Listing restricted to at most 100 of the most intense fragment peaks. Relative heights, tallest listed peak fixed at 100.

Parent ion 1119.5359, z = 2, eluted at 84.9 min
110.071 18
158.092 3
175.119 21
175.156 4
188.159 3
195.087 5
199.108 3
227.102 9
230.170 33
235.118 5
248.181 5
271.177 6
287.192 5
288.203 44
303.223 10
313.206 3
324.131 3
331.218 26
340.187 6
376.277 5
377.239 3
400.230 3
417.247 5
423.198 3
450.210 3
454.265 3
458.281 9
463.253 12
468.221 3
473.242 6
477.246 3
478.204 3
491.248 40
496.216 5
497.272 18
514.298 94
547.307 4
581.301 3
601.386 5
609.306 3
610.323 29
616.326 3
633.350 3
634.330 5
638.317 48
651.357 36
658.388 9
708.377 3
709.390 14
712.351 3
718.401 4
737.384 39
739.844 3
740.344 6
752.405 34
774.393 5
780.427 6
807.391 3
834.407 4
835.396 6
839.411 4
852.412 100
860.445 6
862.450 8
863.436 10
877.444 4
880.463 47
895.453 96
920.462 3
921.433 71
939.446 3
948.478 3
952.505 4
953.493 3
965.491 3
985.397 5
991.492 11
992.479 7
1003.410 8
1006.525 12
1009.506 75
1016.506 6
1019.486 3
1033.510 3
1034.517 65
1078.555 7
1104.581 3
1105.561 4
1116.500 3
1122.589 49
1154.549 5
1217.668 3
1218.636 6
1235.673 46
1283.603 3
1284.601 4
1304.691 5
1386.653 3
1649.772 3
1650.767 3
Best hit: [TMT6plex]-TC[Carbamidomethyl]FVDC[Trioxidation]LIEQTHPEIR (probable)
Explained intensity: 68%
Bond coverage: 15 of 15
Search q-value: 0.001
Observed mass: 2237.057 Da
Peak identities: 175.12 y1; 288.20 y2; 417.25 y3; 514.30 y4; 651.36 y5; 752.41 y6; 880.46 y7; 1009.51 y8; 1122.59 y9; 1235.67 y10; 331.22 b1; 491.25 b2; 638.32 b3; 737.38 b4; 852.41 b5; 1003.41 b6; 1116.50 b7; 158.09 y1-NH3; 271.18 y2-NH3; 497.27 y4-NH3; 633.35 y5-H2O; 634.33 y5-NH3; 862.45 y7-H2O; 863.44 y7-NH3; 991.49 y8-H2O; 992.48 y8-NH3; 1104.58 y9-H2O; 1105.56 y9-NH3; 1217.67 y10-H2O; 1218.64 y10-NH3; 473.24 b2-H2O; 834.41 b5-H2O; 985.40 b6-H2O; 303.22 a1; 463.25 a2; 610.32 a3; 709.39 a4; 199.11 int(PE-CO); 227.10 int(PE); 235.12 int(HP); 340.19 int(PEI); 477.25 int(HPEI); 496.22 int(EQTH); 110.07 imm(H); 230.17 intact tag

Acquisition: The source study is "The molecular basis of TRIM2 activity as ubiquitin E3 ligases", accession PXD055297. Species in the dataset: Homo sapiens and Mus musculus. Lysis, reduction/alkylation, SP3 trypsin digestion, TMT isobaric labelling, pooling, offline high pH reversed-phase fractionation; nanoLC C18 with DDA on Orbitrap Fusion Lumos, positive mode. The sample: method: TMT isobaric labelling, high pH reversed-phase fractionation, nanoLC-MS/MS DDA; fraction: fraction 10. enzyme=trypsin. Ion dissociation was performed by HCD.